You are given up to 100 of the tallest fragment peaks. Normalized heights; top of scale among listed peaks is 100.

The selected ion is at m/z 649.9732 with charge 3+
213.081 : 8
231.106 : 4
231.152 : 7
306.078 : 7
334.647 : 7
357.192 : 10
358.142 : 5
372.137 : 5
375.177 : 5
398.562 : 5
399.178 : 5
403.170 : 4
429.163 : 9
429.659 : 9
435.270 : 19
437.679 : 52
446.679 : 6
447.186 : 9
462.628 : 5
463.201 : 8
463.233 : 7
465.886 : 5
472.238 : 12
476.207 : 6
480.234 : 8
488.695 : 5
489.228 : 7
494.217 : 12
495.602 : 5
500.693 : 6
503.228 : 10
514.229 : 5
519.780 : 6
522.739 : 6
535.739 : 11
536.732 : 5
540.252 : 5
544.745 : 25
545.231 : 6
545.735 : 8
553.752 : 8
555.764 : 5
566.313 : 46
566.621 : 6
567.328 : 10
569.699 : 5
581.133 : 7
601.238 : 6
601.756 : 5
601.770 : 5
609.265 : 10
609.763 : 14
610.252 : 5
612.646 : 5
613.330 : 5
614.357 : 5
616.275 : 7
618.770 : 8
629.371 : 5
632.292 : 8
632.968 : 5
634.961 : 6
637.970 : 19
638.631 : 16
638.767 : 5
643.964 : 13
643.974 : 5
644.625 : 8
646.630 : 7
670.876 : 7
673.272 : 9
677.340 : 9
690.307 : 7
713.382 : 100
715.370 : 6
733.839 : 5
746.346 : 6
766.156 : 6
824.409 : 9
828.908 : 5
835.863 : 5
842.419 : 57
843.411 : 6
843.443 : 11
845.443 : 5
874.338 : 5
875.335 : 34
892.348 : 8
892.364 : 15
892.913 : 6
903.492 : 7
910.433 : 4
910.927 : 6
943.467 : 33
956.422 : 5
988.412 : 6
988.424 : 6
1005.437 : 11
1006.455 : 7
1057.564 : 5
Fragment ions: y5++ = 357.192, internal FHN = 399.178, y3 = 435.270, b7-H2O++ = 437.679, b7++ = 446.679, y7-H2O++ = 463.233, y7++ = 472.238, b8-H2O++ = 494.217, b8++ = 503.228, y8-H2O++ = 519.780, b9-H2O++ = 544.745, b9-NH3++ = 545.231, b9-NH3++ iso1 = 545.735, b9++ = 553.752, y4 = 566.313, b10-H2O++ = 609.265, b10-NH3++ = 609.763, p-H2O+++ = 643.974, b5-NH3 = 673.272, b5 = 690.307, y5 = 713.382, y12-H2O++ = 746.346, y6-H2O = 824.409, y13++ = 828.908, y6 = 842.419, b7-H2O = 874.338, b7-NH3 = 875.335, b7 = 892.364, y14++ = 910.433, y14++ iso1 = 910.927, y7 = 943.467, b8-NH3 = 988.412, b8 = 1005.437
Possible identities:
- QYFHNSDLTEFMRLF (very strong, 99%)
Modifications: none | Calculated monoisotopic mass: 1946.8985 Da | Mass error: -0.4 ppm | Intensity explained: 56% | Bonds covered: 9 of 14 | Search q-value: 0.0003 | Protein match: Tripeptidyl-peptidase 1 (Tpp1, O89023) | Residues: 232-246 | Neutral mass: 1946.898 Da | Residues whose order the peaks leave open: F3-N5, S6-D7, R13-F15

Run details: Derived from Mus musculus. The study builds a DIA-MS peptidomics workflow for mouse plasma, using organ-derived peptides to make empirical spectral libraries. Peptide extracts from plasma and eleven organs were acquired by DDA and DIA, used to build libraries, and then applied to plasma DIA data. The sample: material: muscle; extract: endogenous peptide extract. Undigested sample; no protease applied. Instrument of acquisition: timsTOF HT.